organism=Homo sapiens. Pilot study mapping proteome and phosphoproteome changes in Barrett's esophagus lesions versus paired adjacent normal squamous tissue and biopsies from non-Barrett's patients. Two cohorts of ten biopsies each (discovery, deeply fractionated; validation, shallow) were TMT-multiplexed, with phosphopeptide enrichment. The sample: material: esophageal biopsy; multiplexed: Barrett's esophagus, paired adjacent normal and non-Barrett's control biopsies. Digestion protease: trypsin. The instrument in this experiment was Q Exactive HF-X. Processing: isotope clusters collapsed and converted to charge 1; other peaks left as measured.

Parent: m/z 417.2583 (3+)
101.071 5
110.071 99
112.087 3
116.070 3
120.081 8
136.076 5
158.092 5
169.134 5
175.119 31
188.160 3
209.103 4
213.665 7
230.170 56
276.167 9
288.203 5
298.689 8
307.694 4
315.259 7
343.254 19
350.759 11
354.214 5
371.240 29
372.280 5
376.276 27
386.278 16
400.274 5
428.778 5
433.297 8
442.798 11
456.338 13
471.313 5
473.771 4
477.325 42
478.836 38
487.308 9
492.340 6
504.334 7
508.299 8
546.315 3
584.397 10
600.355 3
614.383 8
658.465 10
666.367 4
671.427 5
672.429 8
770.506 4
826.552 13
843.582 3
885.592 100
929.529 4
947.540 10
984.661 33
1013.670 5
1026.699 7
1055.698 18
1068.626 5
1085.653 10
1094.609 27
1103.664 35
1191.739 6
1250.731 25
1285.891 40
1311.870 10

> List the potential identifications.
- [+229.1629]-LLQSAHPVR	confident

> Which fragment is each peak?
101.07 -> imm(Q), 110.07 -> imm(H), 112.09 -> imm(R-NH3), 158.09 -> y1-NH3+, 175.12 -> y1+, 230.17 -> intact tag, 315.26 -> a1+, 343.25 -> b1+, 354.21 -> y3-NH3+, 371.24 -> y3+, 456.34 -> b2+, 508.30 -> y4+, 584.40 -> b3+, 666.37 -> y6+, 671.43 -> b4+

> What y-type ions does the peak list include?
y1, y3, y4 and y6.

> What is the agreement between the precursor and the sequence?
Expected m/z 417.2575; deviation +2.0 ppm.

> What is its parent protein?
Anaphase-promoting complex subunit 1 (ANAPC1, Q9H1A4), residues 1040 to 1048.